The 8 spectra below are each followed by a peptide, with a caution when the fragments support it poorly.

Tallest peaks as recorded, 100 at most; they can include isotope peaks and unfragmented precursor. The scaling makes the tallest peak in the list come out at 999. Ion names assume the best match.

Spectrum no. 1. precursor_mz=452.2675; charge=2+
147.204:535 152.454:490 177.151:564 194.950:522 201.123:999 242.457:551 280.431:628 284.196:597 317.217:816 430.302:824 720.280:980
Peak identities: no assignments
Leading candidate: not identified

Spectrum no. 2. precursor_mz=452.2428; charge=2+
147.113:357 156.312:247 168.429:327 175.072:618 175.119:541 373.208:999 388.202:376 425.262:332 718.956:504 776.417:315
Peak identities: no assignments
Leading candidate: unknown

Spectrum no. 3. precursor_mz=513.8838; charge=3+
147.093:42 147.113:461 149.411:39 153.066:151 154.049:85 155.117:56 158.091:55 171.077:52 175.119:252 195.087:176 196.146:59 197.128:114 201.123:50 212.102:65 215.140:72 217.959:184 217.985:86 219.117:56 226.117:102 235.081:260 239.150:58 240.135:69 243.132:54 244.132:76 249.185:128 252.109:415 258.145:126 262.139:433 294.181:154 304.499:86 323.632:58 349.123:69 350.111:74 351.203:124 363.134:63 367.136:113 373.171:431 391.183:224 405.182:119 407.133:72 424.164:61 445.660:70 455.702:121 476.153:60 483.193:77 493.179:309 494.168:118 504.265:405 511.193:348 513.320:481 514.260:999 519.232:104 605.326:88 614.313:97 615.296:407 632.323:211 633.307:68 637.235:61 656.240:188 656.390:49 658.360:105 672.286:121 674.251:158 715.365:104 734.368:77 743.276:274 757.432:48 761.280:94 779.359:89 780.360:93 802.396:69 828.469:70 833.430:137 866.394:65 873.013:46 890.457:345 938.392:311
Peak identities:
* 147.113 = y1 +K
* 262.139 = y2 +D
* 391.183 = y3 +E
* 504.265 = y4 +I
* 632.323 = y5 +Q
* 779.359 = y6 +M[Oxidation]
* 866.394 = y7 +S
* 252.109 = b2 +NH
* 367.136 = b3 +D
* 511.193 = b5 +GS
* 674.251 = b6 +Y
* 761.280 = b7 +S
* 244.132 = y2-H2O
* 373.171 = y3-H2O
* 614.313 = y5-H2O
* 615.296 = y5-NH3
* 715.365 = y6-CH4SO
* 802.396 = y7-CH4SO
* 235.081 = b2-NH3
* 349.123 = b3-H2O
* 350.111 = b3-NH3
* 407.133 = b4-NH3
* 493.179 = b5-H2O
* 656.240 = b6-H2O
* 743.276 = b7-H2O
* 445.660 = b8-H2O(2+)
* 483.193 = a5
* 215.140 = int. IE-CO
* 243.132 = int. IE
* 363.134 = int. SM[Oxidation]Q
Leading candidate: NHDGSYSM[Oxidation]QIEDK
Conf.: near certain
Other contenders: none in contention
Elemental formula: C62H94N18O26S
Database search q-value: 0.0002
Residues whose order the peaks leave open: N1-H2, G4-S5

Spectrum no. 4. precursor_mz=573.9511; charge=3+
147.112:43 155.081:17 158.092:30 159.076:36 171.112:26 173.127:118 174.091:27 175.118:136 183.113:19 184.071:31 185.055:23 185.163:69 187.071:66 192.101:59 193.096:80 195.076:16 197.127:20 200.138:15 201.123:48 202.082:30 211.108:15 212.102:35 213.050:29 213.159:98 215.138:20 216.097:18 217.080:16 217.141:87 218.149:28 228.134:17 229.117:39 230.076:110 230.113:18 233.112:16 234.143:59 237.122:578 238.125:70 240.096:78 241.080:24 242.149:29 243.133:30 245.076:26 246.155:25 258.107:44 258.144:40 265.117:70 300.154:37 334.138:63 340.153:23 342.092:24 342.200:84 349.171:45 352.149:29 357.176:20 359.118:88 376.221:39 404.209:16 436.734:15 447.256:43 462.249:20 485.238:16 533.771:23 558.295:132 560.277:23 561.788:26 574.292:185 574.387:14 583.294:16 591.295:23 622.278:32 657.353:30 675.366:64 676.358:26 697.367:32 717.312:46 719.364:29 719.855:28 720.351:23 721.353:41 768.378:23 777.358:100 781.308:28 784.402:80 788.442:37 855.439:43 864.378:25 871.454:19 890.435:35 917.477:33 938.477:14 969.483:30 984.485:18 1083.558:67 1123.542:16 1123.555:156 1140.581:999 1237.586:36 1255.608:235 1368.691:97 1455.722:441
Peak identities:
* 175.118 = y1 +R
* 246.155 = y2 +A
* 558.295 = y5 +PQS
* 436.734 = y8(2+) +ASR
* 1083.558 = y10 +PN
* 1140.581 = y11 +G
* 1255.608 = y12 +D
* 1368.691 = y13 +I
* 1455.722 = y14 +S
* 265.117 = b2 +TY
* 352.149 = b3 +S
* 158.092 = y1-NH3
* 697.367 = y6-NH3
* 784.402 = y7-NH3
* 855.439 = y8-NH3
* 969.483 = y9-NH3
* 533.771 = y10-NH3(2+)
* 1123.555 = y11-NH3
* 561.788 = y11-H2O(2+)
* 1237.586 = y12-H2O
* 719.364 = y14-H2O(2+)
* 719.855 = y14-NH3(2+)
* 334.138 = b3-H2O
* 237.122 = a2
* 155.081 = int. GP
* 159.076 = int. AS
* 173.127 = int. SI-CO
* 183.113 = int. SI-H2O
* 201.123 = int. SI
* 212.102 = int. PN
* 216.097 = int. QS
* 229.117 = int. ID
* 238.125 = a2 isotope
* 720.351 = y14-NH3(2+) isotope
Leading candidate: TYSIDGPNASRPQSAR
Conf.: near certain
Other contenders: none in contention
Elemental formula: C71H114N24O26
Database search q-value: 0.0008
Residues whose order the peaks leave open: T1-Y2, P7-N8, A9-R11, P12-S14

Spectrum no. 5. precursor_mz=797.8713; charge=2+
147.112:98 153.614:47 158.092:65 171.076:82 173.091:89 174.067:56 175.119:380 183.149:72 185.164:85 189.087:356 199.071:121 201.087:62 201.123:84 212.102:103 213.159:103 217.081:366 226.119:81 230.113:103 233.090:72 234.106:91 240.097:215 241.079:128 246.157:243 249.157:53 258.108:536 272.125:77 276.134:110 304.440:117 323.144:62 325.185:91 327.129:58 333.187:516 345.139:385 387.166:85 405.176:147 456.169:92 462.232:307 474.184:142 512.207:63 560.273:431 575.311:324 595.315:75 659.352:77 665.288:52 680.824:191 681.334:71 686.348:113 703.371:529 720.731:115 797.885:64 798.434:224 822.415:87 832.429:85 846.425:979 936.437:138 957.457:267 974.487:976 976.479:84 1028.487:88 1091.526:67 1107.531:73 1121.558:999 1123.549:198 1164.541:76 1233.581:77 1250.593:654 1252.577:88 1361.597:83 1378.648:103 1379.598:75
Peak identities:
* 175.119 = y1 +R
* 246.157 = y2 +A
* 333.187 = y3 +S
* 462.232 = y4 +E
* 575.311 = y5 +L
* 703.371 = y6 +Q
* 846.425 = y7 +E[Methyl]
* 974.487 = y8 +Q
* 1121.558 = y9 +F
* 1250.593 = y10 +E
* 1378.648 = y11 +Q
* 217.081 = b2 +SE
* 345.139 = b3 +Q
* 474.184 = b4 +E
* 158.092 = y1-NH3
* 686.348 = y6-NH3
* 957.457 = y8-NH3
* 1233.581 = y10-NH3
* 680.824 = y11-H2O(2+)
* 199.071 = b2-H2O
* 327.129 = b3-H2O
* 456.169 = b4-H2O
* 189.087 = a2
* 230.113 = int. EQ-CO
* 240.097 = int. EQ-H2O
* 258.108 = int. EQ
* 272.125 = int. QE[Methyl]
* 276.134 = int. FQ
* 387.166 = int. QEF-H2O
* 405.176 = int. QEF
Leading candidate: SEQEFQE[Methyl]QLESAR
Conf.: very likely
Other contenders: none in contention
Elemental formula: C66H103N19O27
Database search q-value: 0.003
Residues whose order the peaks leave open: S1-E2

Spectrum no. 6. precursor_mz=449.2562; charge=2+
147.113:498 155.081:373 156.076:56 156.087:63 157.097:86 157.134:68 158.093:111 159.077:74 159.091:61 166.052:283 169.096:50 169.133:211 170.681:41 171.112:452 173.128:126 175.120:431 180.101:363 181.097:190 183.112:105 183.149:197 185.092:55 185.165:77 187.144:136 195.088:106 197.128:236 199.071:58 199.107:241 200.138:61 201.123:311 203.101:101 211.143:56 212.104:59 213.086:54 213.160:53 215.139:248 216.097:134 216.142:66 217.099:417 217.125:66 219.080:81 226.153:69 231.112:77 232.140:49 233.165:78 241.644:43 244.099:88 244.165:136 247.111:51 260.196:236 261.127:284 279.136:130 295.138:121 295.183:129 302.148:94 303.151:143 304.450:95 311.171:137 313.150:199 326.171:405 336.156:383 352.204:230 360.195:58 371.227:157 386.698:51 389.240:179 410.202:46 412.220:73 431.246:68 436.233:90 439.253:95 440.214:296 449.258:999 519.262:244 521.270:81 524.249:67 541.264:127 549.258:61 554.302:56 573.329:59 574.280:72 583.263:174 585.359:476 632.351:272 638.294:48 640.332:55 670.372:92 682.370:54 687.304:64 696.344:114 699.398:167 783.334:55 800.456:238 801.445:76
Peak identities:
* 147.113 = y1 +K
* 260.196 = y2 +I
* 389.240 = y3 +E
* 585.359 = y5 +PV
* 699.398 = y6 +N
* 800.456 = y7 +T
* 199.107 = b2 +PT
* 313.150 = b3 +N
* 410.202 = b4 +P
* 371.227 = y3-H2O
* 682.370 = y6-NH3
* 181.097 = b2-H2O
* 295.138 = b3-H2O
* 171.112 = a2
* 311.171 = int. NPV
* 326.171 = int. PVE
* 412.220 = int. TNPV
* 439.253 = int. PVEI
* 440.214 = int. NPVE
Leading candidate: PTNPVEIK
Conf.: near certain
Other contenders: none in contention
Elemental formula: C40H68N10O13
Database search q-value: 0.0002
Residues whose order the peaks leave open: none

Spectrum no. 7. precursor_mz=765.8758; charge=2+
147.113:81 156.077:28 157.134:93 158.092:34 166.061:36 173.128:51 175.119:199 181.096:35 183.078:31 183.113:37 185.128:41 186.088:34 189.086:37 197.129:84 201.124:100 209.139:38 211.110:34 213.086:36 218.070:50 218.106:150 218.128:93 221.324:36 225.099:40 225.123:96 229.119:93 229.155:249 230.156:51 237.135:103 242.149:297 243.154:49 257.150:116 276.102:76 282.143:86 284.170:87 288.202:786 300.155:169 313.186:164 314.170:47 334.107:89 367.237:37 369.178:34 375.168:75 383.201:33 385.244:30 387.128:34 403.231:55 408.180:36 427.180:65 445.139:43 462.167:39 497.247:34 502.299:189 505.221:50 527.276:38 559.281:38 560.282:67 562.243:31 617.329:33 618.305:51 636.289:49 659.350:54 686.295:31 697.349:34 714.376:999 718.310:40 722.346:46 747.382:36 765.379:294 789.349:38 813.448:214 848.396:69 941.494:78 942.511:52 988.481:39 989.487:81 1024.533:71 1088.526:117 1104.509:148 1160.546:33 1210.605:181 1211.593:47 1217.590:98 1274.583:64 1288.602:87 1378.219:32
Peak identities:
* 175.119 = y1 +R
* 288.202 = y2 +I
* 403.231 = y3 +D
* 502.299 = y4 +V
* 617.329 = y5 +D
* 714.376 = y6 +P
* 813.448 = y7 +V
* 941.494 = y8 +Q
* 1088.526 = y9 +M[Oxidation]
* 1217.590 = y10 +E
* 257.150 = b2 +IE[Methyl]
* 314.170 = b3 +G
* 718.310 = b6 +EM[Oxidation]Q
* 158.092 = y1-NH3
* 697.349 = y6-NH3
* 1210.605 = y11-CH4SO
* 229.155 = a2
* 197.129 = int. VP
* 201.124 = int. DI-CO
* 213.086 = int. PD
* 229.119 = int. DI
* 276.102 = int. M[Oxidation]Q
* 334.107 = int. GEM[Oxidation]
* 375.168 = int. M[Oxidation]QV
* 427.180 = int. PDVD
* 462.167 = int. GEM[Oxidation]Q
* 230.156 = a2 isotope
Leading candidate: IE[Methyl]GEM[Oxidation]QVPDVDIR
Conf.: very likely
Other contenders: none in contention
Elemental formula: C64H107N17O24S
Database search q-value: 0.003
Residues whose order the peaks leave open: I1-E2

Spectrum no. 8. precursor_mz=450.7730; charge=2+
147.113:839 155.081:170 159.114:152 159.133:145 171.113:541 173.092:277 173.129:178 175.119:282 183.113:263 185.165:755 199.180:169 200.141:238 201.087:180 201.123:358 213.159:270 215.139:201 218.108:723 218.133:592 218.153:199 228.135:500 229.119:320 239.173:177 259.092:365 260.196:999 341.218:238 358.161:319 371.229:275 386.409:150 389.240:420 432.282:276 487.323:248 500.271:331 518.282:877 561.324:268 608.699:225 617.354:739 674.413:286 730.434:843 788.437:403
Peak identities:
* 147.113 = y1 +K
* 260.196 = y2 +L
* 389.240 = y3 +E
* 518.282 = y4 +E
* 617.354 = y5 +V
* 730.434 = y6 +L
* 171.113 = b2 +GL
* 371.229 = y3-H2O
* 500.271 = y4-H2O
* 358.161 = int. VEE
Leading candidate: GLLVEELK
Conf.: near certain
Other contenders: none in contention
Elemental formula: C41H73N9O13
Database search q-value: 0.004
Residues whose order the peaks leave open: G1-L2

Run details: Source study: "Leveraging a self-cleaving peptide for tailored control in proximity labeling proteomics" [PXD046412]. This one is from Homo sapiens. The study tests a T2A self-cleaving peptide and a non-cleavable mutant as matched controls for TurboID proximity labeling, so that the protein of interest is present in both experimental and control setups. It is applied to find interactors of the glucocorticoid receptor and the SARS-CoV-2 nucleocapsid and NSP7 proteins in doxycycline-inducible human cells. Enzyme used for proteolysis: trypsin. Spectrometer: Q Exactive HF. Where isotope peaks gave a fragment's charge, it was converted to its singly charged m/z.